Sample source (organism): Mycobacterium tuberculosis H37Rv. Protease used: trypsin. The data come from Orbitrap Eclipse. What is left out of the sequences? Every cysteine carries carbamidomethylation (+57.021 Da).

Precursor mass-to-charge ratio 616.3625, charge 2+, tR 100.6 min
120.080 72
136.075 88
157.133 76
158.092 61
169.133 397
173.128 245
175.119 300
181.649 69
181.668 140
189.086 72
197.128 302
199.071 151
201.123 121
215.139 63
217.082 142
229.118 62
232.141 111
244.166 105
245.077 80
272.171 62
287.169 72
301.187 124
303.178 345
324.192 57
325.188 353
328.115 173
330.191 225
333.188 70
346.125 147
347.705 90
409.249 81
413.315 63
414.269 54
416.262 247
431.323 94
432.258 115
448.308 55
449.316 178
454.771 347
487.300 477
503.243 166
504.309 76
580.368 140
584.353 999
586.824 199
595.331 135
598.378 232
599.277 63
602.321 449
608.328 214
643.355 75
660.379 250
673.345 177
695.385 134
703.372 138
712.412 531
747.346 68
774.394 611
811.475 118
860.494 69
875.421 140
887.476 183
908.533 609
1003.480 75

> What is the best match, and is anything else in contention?
1) [-17.0265]-QIVPVQPQLAR (confidence 0.99)

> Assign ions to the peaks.
175.12 (y1) | 487.30 (y4) | 584.35 (y5) | 712.41 (y6) | 811.48 (y7) | 908.53 (y8) | 454.77 (y8(2+)) | 504.31 (y9(2+)) | 324.19 (b3) | 158.09 (y1-NH3) | 695.39 (y6-NH3) | 197.13 (a2) | 325.19 (int(PVQ))
Another precursor seems to contribute: DTEITAVACPR/2 at m/z 616.80, with 217.08 (b2) | 272.17 (y2) | 346.13 (b3) | 503.24 (y4) | 673.35 (y6) | 774.39 (y7) | 887.48 (y8)